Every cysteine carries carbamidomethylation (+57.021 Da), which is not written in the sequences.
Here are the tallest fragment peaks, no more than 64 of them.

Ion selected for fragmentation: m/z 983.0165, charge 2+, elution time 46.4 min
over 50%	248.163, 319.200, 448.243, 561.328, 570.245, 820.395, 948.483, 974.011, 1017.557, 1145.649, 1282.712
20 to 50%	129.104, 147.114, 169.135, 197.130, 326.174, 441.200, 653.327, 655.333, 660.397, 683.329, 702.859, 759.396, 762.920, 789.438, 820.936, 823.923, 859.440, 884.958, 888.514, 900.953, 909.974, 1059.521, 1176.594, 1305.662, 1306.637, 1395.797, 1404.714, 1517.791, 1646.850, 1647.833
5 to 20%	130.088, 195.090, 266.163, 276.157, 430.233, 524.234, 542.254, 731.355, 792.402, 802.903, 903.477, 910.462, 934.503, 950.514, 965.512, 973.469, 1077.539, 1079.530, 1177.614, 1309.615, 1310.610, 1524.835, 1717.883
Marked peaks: 129.104 y1-H2O, 130.088 y1-NH3, 147.114 y1, 169.135 a2, 197.130 b2, 248.163 y2, 266.163 internal HK, 319.200 y3, 326.174 b3, 430.233 y4-H2O, 441.200 b4, 448.243 y4, 561.328 y5, 570.245 b5, 653.327 b11²⁺, 655.333 a6, 660.397 y6, 683.329 b6, 702.859 b12²⁺, 759.396 b13²⁺, 762.920 y13²⁺, 789.438 y7, 820.395 b7, 823.923 b14²⁺, 859.440 b15²⁺, 884.958 y15²⁺, 888.514 y8, 900.953 b16-H2O²⁺, 909.974 b16²⁺, 934.503 y16²⁺, 948.483 b8, 974.011 p-H2O²⁺, 1017.557 y9, 1059.521 b9-H2O, 1077.539 b9, 1145.649 y10, 1176.594 b10, 1282.712 y11, 1395.797 y12, 1404.714 b12, 1517.791 b13, 1524.835 y13, 1646.850 b14, 1717.883 b15
Proposed sequence: PVEDELHKEVEVIEATK [0.99]
Modifications: none
Formula: C86H141N21O31
Calculated mass: 1964.0102 Da
Precursor error: +4.2 ppm
Taxon: Homo sapiens
Measured neutral mass: 1964.018 Da

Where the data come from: This one is from Homo sapiens. Fragmentation method: HCD.